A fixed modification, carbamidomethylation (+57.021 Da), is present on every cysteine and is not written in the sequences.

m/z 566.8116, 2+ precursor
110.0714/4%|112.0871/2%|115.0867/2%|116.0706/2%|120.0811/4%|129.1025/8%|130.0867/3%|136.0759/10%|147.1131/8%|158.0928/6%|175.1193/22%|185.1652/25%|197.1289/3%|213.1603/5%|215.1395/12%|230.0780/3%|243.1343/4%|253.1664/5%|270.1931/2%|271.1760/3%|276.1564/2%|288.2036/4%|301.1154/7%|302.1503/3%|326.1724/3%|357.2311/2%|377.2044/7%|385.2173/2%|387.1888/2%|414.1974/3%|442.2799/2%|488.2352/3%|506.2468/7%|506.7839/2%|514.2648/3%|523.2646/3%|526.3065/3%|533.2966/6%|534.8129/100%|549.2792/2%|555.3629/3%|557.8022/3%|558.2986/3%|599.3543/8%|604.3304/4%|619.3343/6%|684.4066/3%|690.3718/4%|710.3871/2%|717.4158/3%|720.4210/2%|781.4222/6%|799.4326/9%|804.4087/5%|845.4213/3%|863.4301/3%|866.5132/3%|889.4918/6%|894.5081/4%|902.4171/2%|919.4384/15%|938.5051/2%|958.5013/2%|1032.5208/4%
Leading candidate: LRDEIM(ox)ALR [99%]
Modifications: oxidation on M6 | Theoretical neutral mass: 1131.6070 Da | Precursor error: +1.4 ppm | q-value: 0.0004 | Source protein: Dystonin (DST, Q03001) | Species: Homo sapiens | Stretches of unproven order: L1-R2, I5-A7
Explained peaks: prec-CH4SO++ (534.8129) | y1 (175.1193) | y7-CH4SO (799.4326) | b7-CH4SO (781.4222) | y1-NH3 (158.0928) | b2-NH3 (253.1664) | y2 (288.2036) | b8-CH4SO (894.5081) | prec-NH3++ (558.2986) | prec-H2O++ (557.8022) | b4 (514.2648) | y5-CH4SO (555.3629) | y2-NH3 (271.1760) | y6-CH4SO (684.4066) | b7 (845.4213) | y7 (863.4301) | b3 (385.2173) | imm(R-NH3) (112.0871) | y4-CH4SO (442.2799) | b6-CH4SO (710.3871) | b8 (958.5013) | b2 (270.1931)

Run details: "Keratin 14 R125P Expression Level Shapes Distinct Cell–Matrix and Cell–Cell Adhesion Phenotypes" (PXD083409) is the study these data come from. Sampled organism(s): Homo sapiens. The sample: material: integrin adhesion complexes from keratinocytes; time: 72 h culture; extract: DTBP-crosslinked integrin adhesion complex isolation, in-gel trypsin digestion. The protease used was trypsin. Instrument | Q Exactive HF.